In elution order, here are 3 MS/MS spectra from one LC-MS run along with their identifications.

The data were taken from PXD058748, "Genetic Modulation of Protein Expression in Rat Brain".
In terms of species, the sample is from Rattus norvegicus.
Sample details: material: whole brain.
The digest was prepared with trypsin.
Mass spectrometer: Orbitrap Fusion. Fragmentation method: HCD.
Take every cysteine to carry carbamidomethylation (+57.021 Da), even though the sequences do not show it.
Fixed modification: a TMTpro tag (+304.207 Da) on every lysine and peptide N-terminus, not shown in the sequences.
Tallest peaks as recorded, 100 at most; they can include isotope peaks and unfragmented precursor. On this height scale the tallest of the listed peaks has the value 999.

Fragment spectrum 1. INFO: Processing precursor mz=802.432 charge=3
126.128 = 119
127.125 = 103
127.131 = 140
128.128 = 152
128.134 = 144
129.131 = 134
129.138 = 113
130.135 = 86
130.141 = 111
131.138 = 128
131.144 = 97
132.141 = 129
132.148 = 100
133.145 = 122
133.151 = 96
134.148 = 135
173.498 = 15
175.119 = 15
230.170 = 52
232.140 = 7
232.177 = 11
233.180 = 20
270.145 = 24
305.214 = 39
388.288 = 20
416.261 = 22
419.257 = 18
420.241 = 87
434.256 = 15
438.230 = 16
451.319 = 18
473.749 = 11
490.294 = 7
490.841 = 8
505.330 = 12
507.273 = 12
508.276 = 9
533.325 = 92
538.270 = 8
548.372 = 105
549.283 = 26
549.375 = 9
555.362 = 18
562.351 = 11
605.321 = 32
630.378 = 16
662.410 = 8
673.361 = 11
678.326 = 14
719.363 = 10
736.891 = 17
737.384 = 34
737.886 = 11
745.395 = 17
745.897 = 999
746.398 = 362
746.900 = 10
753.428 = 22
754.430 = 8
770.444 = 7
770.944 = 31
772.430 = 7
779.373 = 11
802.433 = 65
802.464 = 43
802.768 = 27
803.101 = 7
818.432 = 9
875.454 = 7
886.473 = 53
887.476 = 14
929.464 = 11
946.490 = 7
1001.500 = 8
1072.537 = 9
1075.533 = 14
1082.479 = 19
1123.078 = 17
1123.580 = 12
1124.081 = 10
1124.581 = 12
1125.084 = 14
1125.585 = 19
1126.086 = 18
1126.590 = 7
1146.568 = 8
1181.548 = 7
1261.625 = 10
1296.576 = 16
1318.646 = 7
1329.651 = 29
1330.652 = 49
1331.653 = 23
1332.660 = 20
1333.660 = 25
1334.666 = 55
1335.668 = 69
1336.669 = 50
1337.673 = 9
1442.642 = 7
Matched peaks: y1 +K (451.319), y2 +P (548.372), y3(2+) +K (490.841), y4(2+) +E (555.362), y6(2+) +VD (662.410), y8(2+) +TD (770.444), b1 +E (434.256), b2 +D (549.283), b3 +E (678.326), b4 +T (779.373), b7 +STD (1082.479), b8 +V (1181.548), b9 +D (1296.576), b11(2+) +EK (929.464), precursor(3+) (802.433), whole tag (305.214), tag reporter (126.128), tag reporter (127.125), tag reporter (127.131), tag reporter (128.128), tag reporter (128.134), tag reporter (129.131), tag reporter (129.138), tag reporter (130.135), tag reporter (130.141), tag reporter (131.138), tag reporter (131.144), tag reporter (132.141), tag reporter (132.148), tag reporter (133.145), tag reporter (133.151), tag reporter (134.148), y2 M+1 (549.375), precursor(3+) M+1 (802.768), precursor(3+) M+2 (803.101)
Proposed peptide: EDETSTDVDEKPK (90%)

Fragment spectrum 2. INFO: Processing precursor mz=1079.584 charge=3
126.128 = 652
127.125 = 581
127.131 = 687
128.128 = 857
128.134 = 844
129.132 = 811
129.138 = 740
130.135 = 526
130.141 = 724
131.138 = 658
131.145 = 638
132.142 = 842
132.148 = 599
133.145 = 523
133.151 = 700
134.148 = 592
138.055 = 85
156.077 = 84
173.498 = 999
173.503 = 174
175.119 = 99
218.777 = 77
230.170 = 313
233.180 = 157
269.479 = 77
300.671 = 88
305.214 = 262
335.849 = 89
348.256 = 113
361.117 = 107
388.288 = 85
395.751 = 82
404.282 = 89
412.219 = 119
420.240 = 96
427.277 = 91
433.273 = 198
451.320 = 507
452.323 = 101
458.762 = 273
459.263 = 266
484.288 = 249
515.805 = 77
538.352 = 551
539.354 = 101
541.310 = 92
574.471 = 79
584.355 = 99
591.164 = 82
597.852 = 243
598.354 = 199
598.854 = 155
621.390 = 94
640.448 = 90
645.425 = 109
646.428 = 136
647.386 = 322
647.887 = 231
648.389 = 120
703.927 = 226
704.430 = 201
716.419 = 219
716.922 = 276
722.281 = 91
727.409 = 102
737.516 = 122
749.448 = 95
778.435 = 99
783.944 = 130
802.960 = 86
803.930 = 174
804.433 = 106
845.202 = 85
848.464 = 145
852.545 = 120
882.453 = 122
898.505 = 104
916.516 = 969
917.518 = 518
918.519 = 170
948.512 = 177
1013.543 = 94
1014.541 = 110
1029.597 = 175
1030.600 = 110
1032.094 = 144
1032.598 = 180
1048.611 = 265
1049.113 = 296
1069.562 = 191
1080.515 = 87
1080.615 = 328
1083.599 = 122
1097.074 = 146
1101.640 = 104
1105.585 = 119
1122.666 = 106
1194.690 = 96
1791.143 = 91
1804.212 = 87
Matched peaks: y1 +K (451.320), y2 +S (538.352), y6 (916.516), y6(2+) (458.762), y7 +L (1029.597), b1 +K (737.516), b2 +D (852.545), b3(2+) +D (484.288), b5(2+) +GG (541.310), b6 +I (1194.690), b6(2+) (597.852), b7(2+) +V (647.386), b8(2+) +I (703.927), b9(2+) +C (783.944), b10(2+) +E (848.464), y6-H2O (898.505), y17-H2O(2+) (1069.562), int CEA (361.117), whole tag (305.214), tag reporter (126.128), tag reporter (127.125), tag reporter (127.131), tag reporter (128.128), tag reporter (128.134), tag reporter (129.132), tag reporter (129.138), tag reporter (130.135), tag reporter (130.141), tag reporter (131.138), tag reporter (131.145), tag reporter (132.142), tag reporter (132.148), tag reporter (133.145), tag reporter (133.151), tag reporter (134.148), y1 M+1 (452.323), y6(2+) M+1 (459.263), y2 M+1 (539.354), b6(2+) M+1 (598.354), b6(2+) M+2 (598.854), b7(2+) M+1 (647.887), b7(2+) M+2 (648.389), b8(2+) M+1 (704.430), y6 M+1 (917.518), y6 M+2 (918.519), y7 M+1 (1030.600)
Proposed peptide: KDDGGIVICEAQNQALPSGHSK (99%)

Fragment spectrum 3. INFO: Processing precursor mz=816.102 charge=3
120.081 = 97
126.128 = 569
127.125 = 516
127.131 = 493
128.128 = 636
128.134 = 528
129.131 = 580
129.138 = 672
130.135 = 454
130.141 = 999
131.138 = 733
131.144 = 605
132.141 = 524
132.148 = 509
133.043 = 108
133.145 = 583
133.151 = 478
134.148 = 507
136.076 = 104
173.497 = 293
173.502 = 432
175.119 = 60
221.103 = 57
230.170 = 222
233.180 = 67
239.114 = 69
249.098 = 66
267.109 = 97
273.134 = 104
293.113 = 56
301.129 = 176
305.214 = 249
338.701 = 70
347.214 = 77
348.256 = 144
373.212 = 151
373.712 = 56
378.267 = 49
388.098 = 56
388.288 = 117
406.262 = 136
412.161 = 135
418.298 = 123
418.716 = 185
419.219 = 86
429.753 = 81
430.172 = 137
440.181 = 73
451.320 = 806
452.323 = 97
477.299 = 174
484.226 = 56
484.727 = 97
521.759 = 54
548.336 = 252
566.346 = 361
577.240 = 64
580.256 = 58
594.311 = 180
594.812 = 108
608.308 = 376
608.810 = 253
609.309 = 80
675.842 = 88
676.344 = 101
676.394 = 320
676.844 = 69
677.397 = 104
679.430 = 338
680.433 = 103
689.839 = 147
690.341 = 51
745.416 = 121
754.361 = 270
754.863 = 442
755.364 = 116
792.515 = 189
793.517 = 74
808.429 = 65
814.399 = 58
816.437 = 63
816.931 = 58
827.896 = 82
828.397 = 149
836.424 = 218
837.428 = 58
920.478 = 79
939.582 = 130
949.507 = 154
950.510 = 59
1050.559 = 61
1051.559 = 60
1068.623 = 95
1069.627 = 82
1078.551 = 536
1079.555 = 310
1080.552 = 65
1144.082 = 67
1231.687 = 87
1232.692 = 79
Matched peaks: y1 +K (451.320), y2 +D (566.346), y3 +L (679.430), y4 +L (792.515), y5 +F (939.582), y6 +E (1068.623), y7 +Y (1231.687), b1 +T (406.262), b2 +A (477.299), b3 +A (548.336), b4 +Q (676.394), b5 +C (836.424), b6 +L (949.507), b7 +E (1078.551), b8(2+) +H (608.308), b9(2+) +Y (689.839), b10(2+) +E (754.361), b11(2+) +F (827.896), a1 (378.267), a5 (808.429), a7 (1050.559), int EH-CO (239.114), int EH-H2O (249.098), int EH (267.109), int HY-CO (273.134), int YE (293.113), int HY (301.129), int EHY-H2O (412.161), int EHY (430.172), int YEF (440.181), int HYEF (577.240), immonium F (120.081), immonium C(cam) (133.043), immonium Y (136.076), whole tag (305.214), tag reporter (126.128), tag reporter (127.125), tag reporter (127.131), tag reporter (128.128), tag reporter (128.134), tag reporter (129.131), tag reporter (129.138), tag reporter (130.135), tag reporter (130.141), tag reporter (131.138), tag reporter (131.144), tag reporter (132.141), tag reporter (132.148), tag reporter (133.145), tag reporter (133.151), tag reporter (134.148), y1 M+1 (452.323), b8(2+) M+1 (608.810), b8(2+) M+2 (609.309), b4 M+1 (677.397), y3 M+1 (680.433), b9(2+) M+1 (690.341), b10(2+) M+1 (754.863), b10(2+) M+2 (755.364), y4 M+1 (793.517), b11(2+) M+1 (828.397), b5 M+1 (837.428), b6 M+1 (950.510), a7 M+1 (1051.559), y6 M+1 (1069.627), b7 M+1 (1079.555), b7 M+2 (1080.552), y7 M+1 (1232.692)
Proposed peptide: TAAQCLEHYEFLLDK (99%)